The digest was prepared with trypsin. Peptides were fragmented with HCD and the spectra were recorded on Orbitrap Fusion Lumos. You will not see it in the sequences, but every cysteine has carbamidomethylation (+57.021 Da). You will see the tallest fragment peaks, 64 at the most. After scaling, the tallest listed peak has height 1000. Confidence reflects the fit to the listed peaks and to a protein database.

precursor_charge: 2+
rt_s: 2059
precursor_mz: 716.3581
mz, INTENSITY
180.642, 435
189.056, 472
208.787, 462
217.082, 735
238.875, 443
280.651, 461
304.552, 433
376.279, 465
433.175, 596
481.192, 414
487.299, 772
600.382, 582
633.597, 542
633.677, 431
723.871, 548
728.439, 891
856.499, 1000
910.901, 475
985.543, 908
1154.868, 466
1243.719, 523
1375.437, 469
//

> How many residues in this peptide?
The peptide has 12 residues.

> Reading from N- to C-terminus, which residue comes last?
Residue: arginine (R).

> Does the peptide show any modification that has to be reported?
Nope.

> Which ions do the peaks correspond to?
b2: 217.082
y4: 487.299
y5: 600.382
y6: 728.439
y7: 856.499
y8: 985.543

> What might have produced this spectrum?
TDTEEQQLQAIR [almost certain, 99%]

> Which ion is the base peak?
At m/z 856.499 the ion is y7, which denotes the last 7 residues (QQLQAIR), charge 1+.